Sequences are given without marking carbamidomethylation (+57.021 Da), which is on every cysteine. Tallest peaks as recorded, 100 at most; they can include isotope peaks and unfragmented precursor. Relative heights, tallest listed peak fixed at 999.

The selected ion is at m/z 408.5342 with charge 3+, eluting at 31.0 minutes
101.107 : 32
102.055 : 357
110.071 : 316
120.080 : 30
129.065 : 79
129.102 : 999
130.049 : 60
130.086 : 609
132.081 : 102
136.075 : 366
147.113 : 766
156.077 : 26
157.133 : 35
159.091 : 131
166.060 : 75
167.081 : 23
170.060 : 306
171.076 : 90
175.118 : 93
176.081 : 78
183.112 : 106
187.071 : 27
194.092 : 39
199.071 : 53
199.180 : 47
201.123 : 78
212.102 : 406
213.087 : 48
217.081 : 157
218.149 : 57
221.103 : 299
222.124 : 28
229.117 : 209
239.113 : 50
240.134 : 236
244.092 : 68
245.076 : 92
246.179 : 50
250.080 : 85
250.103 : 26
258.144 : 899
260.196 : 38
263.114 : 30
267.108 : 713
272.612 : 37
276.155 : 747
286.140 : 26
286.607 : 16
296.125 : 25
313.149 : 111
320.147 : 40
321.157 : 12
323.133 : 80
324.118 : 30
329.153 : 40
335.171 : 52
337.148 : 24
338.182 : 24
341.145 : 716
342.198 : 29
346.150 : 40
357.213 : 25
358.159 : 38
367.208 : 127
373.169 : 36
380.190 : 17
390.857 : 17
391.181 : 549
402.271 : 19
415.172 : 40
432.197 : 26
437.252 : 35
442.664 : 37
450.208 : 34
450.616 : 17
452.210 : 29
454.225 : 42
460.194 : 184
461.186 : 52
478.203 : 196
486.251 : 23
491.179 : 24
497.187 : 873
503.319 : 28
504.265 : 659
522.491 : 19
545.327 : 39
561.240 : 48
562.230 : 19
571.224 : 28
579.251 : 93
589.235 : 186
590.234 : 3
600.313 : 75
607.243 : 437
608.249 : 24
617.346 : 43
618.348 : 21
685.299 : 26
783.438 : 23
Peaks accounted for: 147.113 [y(1) +K], 276.155 [y(2) +E], 391.181 [y(3) +D], 504.265 [y(4) +L], 617.346 [y(5) +L], 267.108 [b(2) +EH], 478.203 [b(4) +PN], 607.243 [b(5) +E], 129.102 [y(1)-H2O], 130.086 [y(1)-NH3], 258.144 [y(2)-H2O], 373.169 [y(3)-H2O], 486.251 [y(4)-H2O], 346.150 [b(3)-H2O], 460.194 [b(4)-H2O], 589.235 [b(5)-H2O], 102.055 [a(1)], 239.113 [a(2)], 450.208 [a(4)], 579.251 [a(5)], 201.123 [internal LD-CO], 212.102 [internal PN], 217.081 [internal DE-CO], 229.117 [internal LD], 244.092 [internal NE], 245.076 [internal DE], 323.133 [internal PNE-H2O], 341.145 [internal PNE], 358.159 [internal LDE], 454.225 [internal PNEL], 101.107 [imm. K], 110.071 [imm. H], 590.234 [b(5)-H2O M+1], 608.249 [b(5) M+1], 618.348 [y(5) M+1]
Call: EHPNELLDEK
How sure: near certain
Chemical formula: C52H82N14O20
Monoisotopic mass: 1222.5830 Da
Precursor error: -1.8 ppm
Share of listed intensity explained: 67%
Cleavages seen: 7 of 9
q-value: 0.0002
Protein: Inosine-5'-monophosphate dehydrogenase (HMPREF9195_00838, A0AA87TFB7)
Location: 220-229
Residues whose order the peaks leave open: E1-H2, P3-N4

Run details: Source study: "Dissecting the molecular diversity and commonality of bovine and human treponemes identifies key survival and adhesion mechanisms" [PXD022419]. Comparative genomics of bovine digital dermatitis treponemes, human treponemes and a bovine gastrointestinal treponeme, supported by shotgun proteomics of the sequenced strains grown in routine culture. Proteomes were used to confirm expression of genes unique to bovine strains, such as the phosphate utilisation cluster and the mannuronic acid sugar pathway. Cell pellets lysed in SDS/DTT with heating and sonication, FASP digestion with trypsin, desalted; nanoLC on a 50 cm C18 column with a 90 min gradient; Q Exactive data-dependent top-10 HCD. Recorded for this sample: material: cell pellet. The digesting enzyme was trypsin. Spectrometer: Q Exactive.